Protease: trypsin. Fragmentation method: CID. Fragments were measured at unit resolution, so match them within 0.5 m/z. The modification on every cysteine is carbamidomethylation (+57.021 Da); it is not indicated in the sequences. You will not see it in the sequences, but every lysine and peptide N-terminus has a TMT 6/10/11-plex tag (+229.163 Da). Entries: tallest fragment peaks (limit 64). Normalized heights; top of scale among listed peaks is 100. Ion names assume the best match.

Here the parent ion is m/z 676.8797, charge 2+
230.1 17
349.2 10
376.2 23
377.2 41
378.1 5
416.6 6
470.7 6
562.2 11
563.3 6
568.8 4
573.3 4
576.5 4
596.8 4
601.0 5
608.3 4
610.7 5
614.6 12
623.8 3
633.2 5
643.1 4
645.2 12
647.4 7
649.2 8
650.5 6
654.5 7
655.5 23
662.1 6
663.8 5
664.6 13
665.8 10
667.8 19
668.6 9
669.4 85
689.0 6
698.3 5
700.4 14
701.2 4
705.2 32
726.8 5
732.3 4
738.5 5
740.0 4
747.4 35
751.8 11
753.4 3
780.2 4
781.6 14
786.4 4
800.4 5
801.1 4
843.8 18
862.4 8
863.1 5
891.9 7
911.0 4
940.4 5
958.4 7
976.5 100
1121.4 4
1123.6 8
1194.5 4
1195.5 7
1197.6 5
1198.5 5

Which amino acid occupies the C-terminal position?
Arginine, written R.

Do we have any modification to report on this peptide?
No, none.

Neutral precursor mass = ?
A neutral mass of 1351.745 Da follows from (m/z − 1.00728) × 2.

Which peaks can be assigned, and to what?
976.5 (y9), 377.2 (b1 +F), 573.3 (b3 +PV), 786.4 (b5 +VN), 1121.4 (b8 +TAY), 862.4 (y8-NH3), 654.5 (b4-H2O), 349.2 (a1), 667.8 (precursor-H2O++)

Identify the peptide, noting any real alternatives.
#1 FPVVNTAYGR 0.95